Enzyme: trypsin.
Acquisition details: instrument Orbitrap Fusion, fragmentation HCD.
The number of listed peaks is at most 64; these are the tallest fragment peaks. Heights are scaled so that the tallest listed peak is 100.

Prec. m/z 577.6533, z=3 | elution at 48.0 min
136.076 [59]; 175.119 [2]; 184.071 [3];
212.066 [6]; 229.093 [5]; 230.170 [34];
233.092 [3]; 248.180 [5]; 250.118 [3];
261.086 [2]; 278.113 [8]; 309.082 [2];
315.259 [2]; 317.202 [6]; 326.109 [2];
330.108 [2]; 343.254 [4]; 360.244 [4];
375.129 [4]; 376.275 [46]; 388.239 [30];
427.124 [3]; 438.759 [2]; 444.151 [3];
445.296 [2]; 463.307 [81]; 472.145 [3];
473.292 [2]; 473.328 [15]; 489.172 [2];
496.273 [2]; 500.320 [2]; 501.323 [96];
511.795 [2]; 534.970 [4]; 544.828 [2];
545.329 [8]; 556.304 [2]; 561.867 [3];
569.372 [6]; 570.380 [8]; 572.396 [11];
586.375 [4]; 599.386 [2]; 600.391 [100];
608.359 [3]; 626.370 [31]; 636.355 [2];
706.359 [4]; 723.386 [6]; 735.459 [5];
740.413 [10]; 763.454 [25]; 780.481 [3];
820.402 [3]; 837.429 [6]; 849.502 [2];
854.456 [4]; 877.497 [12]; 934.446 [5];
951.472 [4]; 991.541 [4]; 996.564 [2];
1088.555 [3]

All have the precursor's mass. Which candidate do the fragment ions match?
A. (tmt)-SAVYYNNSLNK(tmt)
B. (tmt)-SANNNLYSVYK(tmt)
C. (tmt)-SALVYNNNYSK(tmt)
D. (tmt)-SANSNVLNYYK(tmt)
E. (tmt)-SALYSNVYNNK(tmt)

Candidate C, (tmt)-SALVYNNNYSK(tmt). b and y ions that find a matching peak: 3 for A, 3 for B, 12 for C, 3 for D and 4 for E.

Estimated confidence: secure, 99%
Fragment ions: Imm-Y at 136.076, NN internal at 229.093, cleaved tag at 230.170, YN-CO internal at 250.118, YN internal at 278.113, b1 at 317.202, a2 at 360.244, y1 at 376.275, b2 at 388.239, y2-H2O at 445.296, y2 at 463.307, a3 at 473.328, b3 at 501.323, a4 at 572.396, b4 at 600.391, y3-H2O at 608.359, y3 at 626.370, y4-NH3 at 723.386, a5 at 735.459, y4 at 740.413, b5 at 763.454, y5-NH3 at 837.429, a6 at 849.502, y5 at 854.456, b6 at 877.497, y6-NH3 at 951.472, b7 at 991.541, b8-NH3 at 1088.555